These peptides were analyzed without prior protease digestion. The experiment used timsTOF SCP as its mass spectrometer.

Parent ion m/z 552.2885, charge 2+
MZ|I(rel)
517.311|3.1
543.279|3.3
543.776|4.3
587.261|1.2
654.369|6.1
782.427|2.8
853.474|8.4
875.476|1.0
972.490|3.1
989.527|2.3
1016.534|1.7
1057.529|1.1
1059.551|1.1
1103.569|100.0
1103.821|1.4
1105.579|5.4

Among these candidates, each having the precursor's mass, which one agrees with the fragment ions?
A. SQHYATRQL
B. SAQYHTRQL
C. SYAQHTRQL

C
b and y ions that find a matching peak: 4 for A, 5 for B and 7 for C.

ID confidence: 99%
Peak identities: y4 = 517.311 | y5 = 654.369 | y6 = 782.427 | y7 = 853.474 | y8 = 1016.534 | b5 = 587.261 | b8 = 972.490 | precursor-H2O²⁺ = 543.279 | precursor-NH3²⁺ = 543.776 | precursor = 1103.569